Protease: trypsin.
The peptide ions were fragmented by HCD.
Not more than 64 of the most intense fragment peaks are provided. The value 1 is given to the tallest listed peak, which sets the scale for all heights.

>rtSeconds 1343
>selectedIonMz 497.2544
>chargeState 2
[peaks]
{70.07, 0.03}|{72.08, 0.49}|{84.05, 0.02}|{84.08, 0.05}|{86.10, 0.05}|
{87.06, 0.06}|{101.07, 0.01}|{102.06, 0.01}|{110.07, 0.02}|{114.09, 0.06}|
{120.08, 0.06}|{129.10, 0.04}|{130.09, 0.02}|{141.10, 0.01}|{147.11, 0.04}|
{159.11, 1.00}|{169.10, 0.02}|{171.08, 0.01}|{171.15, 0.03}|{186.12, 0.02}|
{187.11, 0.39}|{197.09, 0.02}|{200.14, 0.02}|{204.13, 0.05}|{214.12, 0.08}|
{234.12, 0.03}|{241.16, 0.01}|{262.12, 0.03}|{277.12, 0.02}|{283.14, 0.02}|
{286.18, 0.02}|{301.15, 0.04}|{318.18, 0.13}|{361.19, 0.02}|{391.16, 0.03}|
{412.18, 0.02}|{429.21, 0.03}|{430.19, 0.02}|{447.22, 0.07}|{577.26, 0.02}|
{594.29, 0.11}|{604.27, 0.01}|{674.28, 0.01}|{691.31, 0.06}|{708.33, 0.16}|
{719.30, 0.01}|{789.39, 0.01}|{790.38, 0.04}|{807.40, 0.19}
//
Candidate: SVVNFENGK (99%)
Monoisotopic mass: 992.4927 Da
Mass error: +1.5 ppm
Bond coverage: 7 of 8
Observed mass: 992.494 Da
Order not fixed by the main ion series: S1-V2
Peak labels: 147.11 [y1]; 204.13 [y2]; 318.18 [y3]; 447.22 [y4]; 594.29 [y5]; 708.33 [y6]; 807.40 [y7]; 187.11 [b2]; 286.18 [b3]; 790.38 [b7]; 129.10 [y1-H2O]; 130.09 [y1-NH3]; 186.12 [y2-H2O]; 301.15 [y3-NH3]; 429.21 [y4-H2O]; 430.19 [y4-NH3]; 577.26 [y5-NH3]; 691.31 [y6-NH3]; 789.39 [y7-H2O]; 169.10 [b2-H2O]; 159.11 [a2]; 214.12 [int VN]; 234.12 [int NF-CO]; 262.12 [int NF]; 277.12 [int FE]; 361.19 [int VNF]; 391.16 [int NFE]; 72.08 [imm(V)]; 84.05 [imm(E-H2O)]; 84.08 [imm(K-NH3)]; 87.06 [imm(N)]; 102.06 [imm(E)]; 120.08 [imm(F)]